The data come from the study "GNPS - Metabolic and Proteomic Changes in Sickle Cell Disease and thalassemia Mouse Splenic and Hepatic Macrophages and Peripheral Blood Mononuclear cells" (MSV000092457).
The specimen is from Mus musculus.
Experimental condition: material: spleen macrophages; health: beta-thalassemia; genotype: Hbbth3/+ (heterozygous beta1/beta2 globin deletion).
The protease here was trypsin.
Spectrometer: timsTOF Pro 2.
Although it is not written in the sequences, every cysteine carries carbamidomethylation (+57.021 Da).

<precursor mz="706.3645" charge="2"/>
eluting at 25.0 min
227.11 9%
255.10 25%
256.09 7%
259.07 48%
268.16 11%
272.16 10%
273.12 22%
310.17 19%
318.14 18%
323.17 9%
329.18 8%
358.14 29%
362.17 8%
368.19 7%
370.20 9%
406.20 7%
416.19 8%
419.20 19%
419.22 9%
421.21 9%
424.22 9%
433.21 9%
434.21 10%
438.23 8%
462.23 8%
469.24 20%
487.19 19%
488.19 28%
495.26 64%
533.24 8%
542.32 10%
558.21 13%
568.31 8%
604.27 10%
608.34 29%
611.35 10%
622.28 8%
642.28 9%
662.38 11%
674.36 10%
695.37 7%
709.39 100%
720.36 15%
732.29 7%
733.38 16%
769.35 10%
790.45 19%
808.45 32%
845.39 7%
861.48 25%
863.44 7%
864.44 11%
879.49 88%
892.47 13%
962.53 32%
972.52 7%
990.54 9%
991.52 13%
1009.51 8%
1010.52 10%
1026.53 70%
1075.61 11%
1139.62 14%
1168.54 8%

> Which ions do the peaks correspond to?
256.09 -> b3-NH3 | 273.12 -> b3 | 310.17 -> y2 | 368.19 -> b4-H2O | 419.20 -> int. M[Oxidation]AVT | 421.21 -> y3-NH3 | 438.23 -> y3 | 462.23 -> int. LGQY | 469.24 -> b5-CH4SO | 495.26 -> y4 | 533.24 -> b5 | 604.27 -> b6 | 608.34 -> y5 | 674.36 -> prec-CH4SO++ | 709.39 -> y6 | 790.45 -> y7-H2O | 808.45 -> y7 | 861.48 -> y8-H2O | 879.49 -> y8 | 962.53 -> y9-CH4SO | 1009.51 -> y9-NH3 | 1026.53 -> y9 | 1075.61 -> y10-CH4SO | 1139.62 -> y10

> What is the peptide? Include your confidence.
GNTLM[Oxidation]AVTLGQYK - 0.99

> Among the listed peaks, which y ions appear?
y2, y3, y4, y5, y6, y7, y8, y9 and y10.